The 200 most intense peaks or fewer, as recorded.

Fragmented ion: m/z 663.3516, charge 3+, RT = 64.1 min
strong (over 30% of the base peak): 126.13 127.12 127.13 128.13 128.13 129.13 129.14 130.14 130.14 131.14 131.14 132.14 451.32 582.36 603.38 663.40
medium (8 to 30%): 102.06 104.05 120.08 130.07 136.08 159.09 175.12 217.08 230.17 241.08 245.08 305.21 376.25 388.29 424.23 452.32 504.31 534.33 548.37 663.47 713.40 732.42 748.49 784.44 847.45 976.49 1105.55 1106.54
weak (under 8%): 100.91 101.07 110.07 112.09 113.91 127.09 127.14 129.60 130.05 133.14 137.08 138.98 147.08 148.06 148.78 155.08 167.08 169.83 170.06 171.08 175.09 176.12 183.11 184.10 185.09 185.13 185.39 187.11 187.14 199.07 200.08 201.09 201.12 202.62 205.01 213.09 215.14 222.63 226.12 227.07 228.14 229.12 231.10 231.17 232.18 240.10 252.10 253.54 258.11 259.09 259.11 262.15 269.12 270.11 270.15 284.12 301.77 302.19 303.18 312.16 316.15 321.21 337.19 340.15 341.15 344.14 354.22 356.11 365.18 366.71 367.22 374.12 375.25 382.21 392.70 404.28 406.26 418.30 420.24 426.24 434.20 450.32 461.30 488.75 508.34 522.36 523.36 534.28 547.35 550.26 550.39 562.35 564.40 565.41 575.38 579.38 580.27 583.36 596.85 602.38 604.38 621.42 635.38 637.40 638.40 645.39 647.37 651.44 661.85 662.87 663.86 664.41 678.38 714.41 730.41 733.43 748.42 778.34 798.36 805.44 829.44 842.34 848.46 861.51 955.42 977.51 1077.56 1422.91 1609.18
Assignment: [+304.2071]-AQVEDEEVAMMK[+304.2071] [0.99]
Mods: a TMTpro tag on the N-terminus and a TMTpro tag on K12; Explained intensity: 61%; Bond coverage: 10 of 11; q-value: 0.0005; Observed mass: 1987.033 Da
What each peak is:
- y1, 451.32
- y2, 582.36
- y3, 713.40
- y4, 784.44
- b1, 376.25
- b2, 504.31
- b3, 603.38
- b4, 732.42
- b5, 847.45
- b6, 976.49
- b5-H2O, 829.44
- a3, 575.38
- internal VED, 344.14
- internal EDE-H2O, 356.11
- internal EDE, 374.12
- Imm-Q, 101.07
- Imm-E, 102.06
- Imm-M, 104.05
- tag ion, 305.21
- tag reporter, 126.13
- tag reporter, 127.12
- tag reporter, 127.13
- tag reporter, 127.14
- tag reporter, 128.13
- tag reporter, 128.13
- tag reporter, 129.13
- tag reporter, 129.14
- tag reporter, 130.14
- tag reporter, 130.14
- tag reporter, 131.14
- tag reporter, 131.14
- tag reporter, 132.14
- tag reporter, 133.14
- y1 isotope, 452.32
- y2 isotope, 583.36
- b3 isotope, 604.38
- y3 isotope, 714.41
- b4 isotope, 733.43

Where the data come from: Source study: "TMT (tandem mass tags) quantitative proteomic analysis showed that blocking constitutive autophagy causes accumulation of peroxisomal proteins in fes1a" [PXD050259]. Derived from Arabidopsis thaliana. Sample conditions: material: seedlings; medium: MS solid medium. Proteolysis was carried out with trypsin. Spectra were acquired by HCD fragmentation; the instrument was Q Exactive HF.